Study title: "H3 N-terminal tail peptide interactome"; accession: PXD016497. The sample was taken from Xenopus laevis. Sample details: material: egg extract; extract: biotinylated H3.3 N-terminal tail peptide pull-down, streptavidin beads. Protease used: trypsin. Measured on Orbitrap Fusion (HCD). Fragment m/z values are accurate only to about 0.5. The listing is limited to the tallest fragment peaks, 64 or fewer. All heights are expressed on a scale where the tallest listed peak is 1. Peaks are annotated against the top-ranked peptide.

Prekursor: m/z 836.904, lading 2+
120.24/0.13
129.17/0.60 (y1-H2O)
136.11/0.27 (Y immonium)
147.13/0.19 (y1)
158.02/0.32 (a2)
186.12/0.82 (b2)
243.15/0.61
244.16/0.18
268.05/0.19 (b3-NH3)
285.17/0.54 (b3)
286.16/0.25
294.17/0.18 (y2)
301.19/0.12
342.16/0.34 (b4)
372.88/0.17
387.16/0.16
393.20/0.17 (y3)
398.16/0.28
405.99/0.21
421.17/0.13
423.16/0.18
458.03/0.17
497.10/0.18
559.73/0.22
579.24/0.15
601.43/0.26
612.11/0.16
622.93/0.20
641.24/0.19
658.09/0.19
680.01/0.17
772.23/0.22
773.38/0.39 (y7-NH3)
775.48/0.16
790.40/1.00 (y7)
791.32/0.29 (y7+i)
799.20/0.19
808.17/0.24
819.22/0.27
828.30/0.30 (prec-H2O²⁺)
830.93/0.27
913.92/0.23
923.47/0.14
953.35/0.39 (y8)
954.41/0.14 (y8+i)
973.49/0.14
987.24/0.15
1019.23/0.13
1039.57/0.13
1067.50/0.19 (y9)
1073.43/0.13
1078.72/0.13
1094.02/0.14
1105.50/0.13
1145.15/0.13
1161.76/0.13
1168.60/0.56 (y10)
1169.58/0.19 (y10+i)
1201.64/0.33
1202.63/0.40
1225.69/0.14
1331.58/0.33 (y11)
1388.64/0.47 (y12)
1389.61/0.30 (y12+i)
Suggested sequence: NAVGYTNYPDNAVFK - 99%
Modified residues: none
Chemical formula: C76H109N19O24
Monoisotopic mass: 1671.7893 Da
Share of listed intensity explained: 50%
Stretches of unproven order: N1-A2, P9-A12